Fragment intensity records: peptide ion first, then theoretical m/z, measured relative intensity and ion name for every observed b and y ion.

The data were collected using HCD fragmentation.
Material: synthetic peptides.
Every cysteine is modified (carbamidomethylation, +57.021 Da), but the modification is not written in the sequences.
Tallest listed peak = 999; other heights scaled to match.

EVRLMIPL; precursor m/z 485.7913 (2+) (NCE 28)
132.1019 13 y_1
229.1547 999 y_2
342.2387 13 y_3
371.7177 7 b_6++
385.2194 18 b_3
498.3035 15 b_4
629.3439 270 b_5
742.4280 602 b_6

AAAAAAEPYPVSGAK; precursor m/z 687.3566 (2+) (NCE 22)
143.0815 47 b_2
147.1128 17 y_1
214.1186 197 b_3
218.1499 7 y_2
275.1714 16 y_3
285.1557 352 b_4
356.1928 443 b_5
362.2034 47 y_4
409.7240 15 y_8++
427.2299 310 b_6
474.2453 5 y_9++
509.7638 5 y_10++
545.2824 18 y_11++
556.2725 483 b_7
558.3246 78 y_6
580.8010 49 y_12++
616.3195 55 y_13++
651.8381 6 y_14++
653.3253 12 b_8
721.3879 33 y_7
816.3887 34 b_9
818.4407 999 y_8
947.4833 333 y_9
1012.5098 14 b_11
1018.5204 377 y_10
1089.5575 194 y_11
1160.5946 39 y_12
1227.6005 8 b_14
1231.6317 13 y_13

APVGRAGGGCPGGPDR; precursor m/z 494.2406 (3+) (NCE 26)
169.0972 180 b_2
175.1190 59 y_1
268.1656 36 b_3
299.6508 798 y_6++
362.1985 9 b_9++
379.6661 39 y_7++
387.1987 40 y_3
442.2138 272 b_10++
444.2201 85 y_4
481.2881 7 b_5
501.2416 191 y_5
519.2509 34 b_12++
547.7617 6 b_13++
578.7675 27 y_12++
598.2944 951 y_6
607.2782 454 y_13++
653.8015 8 b_15++
656.8124 999 y_14++
666.3682 7 b_8
705.3387 304 y_15++
723.3896 60 b_9
883.4203 253 b_10